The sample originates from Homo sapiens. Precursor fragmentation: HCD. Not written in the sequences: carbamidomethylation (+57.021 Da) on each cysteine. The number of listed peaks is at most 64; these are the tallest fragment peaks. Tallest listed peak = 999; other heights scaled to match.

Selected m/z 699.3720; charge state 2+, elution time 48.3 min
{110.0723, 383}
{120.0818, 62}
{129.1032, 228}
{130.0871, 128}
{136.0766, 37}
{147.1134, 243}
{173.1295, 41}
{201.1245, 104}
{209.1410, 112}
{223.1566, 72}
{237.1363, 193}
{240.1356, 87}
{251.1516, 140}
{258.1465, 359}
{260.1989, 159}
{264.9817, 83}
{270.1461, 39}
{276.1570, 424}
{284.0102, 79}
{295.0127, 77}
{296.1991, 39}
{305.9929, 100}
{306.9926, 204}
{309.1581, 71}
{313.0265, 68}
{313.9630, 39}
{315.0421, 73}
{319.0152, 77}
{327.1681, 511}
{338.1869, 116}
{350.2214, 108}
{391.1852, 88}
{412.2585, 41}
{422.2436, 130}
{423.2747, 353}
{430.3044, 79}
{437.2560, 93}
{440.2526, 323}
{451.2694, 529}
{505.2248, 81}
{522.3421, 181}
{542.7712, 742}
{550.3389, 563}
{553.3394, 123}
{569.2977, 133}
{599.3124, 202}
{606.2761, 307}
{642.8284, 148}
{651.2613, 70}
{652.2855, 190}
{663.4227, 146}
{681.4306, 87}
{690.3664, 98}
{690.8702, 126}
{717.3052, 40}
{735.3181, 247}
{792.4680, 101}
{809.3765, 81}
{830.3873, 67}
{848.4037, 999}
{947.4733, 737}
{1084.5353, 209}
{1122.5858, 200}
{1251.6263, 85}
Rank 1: LSLHVLETNDEK
Probability correct: 0.99
Mods: none
Monoisotopic mass: 1396.7198 Da
Explained intensity: 75%
Backbone bonds with an ion: 11 of 11
Neutral mass: 1396.729 Da
Peak labels: 110.0723 is Imm-H, 129.1032 is y1-H2O, 130.0871 is y1-NH3, 147.1134 is y1, 173.1295 is a2, 201.1245 is b2, 209.1410 is internal HV-CO, 223.1566 is internal LH-CO, 237.1363 is internal HV, 251.1516 is internal LH, 258.1465 is y2-H2O, 276.1570 is y2, 296.1991 is b3-H2O, 338.1869 is internal SLH, 350.2214 is internal LHV, 391.1852 is y3, 423.2747 is a4, 437.2560 is internal SLHV, 451.2694 is b4, 505.2248 is y4, 522.3421 is a5, 542.7712 is y9++, 550.3389 is b5, 599.3124 is y10++, 606.2761 is y5, 642.8284 is y11++, 663.4227 is b6, 690.3664 is p-H2O++, 690.8702 is p-H2O++ 13C, 717.3052 is y6-H2O, 735.3181 is y6, 792.4680 is b7, 830.3873 is y7-H2O, 848.4037 is y7, 947.4733 is y8, 1084.5353 is y9, 1122.5858 is b10, 1251.6263 is b11